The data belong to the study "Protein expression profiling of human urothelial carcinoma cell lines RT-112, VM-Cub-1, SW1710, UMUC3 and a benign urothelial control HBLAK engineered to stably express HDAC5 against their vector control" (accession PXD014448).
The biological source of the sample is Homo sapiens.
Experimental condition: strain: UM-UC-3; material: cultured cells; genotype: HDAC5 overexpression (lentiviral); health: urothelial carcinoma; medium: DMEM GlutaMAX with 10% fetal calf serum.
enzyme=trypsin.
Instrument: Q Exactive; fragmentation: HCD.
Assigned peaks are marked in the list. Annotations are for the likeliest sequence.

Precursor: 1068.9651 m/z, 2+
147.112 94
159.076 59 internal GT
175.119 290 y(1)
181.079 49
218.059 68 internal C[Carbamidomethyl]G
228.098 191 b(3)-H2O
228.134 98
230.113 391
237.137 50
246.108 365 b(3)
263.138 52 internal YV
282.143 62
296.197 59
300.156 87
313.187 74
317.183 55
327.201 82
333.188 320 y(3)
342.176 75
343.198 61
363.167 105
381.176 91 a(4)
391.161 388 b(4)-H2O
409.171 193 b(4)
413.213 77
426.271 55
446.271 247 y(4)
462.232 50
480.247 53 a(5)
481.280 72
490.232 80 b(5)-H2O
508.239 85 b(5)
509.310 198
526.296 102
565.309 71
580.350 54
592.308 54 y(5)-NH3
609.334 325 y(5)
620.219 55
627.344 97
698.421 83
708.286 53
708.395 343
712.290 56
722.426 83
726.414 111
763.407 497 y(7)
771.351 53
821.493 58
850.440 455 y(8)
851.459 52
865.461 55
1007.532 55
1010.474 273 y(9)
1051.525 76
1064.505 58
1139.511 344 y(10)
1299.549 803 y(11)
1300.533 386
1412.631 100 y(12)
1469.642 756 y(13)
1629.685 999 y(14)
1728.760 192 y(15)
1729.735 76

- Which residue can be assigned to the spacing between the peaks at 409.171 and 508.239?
  The two peaks differ by 99.068; this matches valine (V), residue mass 99.068.

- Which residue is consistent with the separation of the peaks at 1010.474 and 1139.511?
  The gap equals 129.037 and corresponds to glutamate (E), which has a residue mass of 129.043.

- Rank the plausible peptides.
  SGTYVC[Carbamidomethyl]GLC[Carbamidomethyl]EC[Carbamidomethyl]SPGYLGTR - 99%

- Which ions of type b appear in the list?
  b3, b4 and b5.

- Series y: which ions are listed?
  y1, y3, y4, y5, y7, y8, y9, y10, y11, y12, y13, y14 and y15.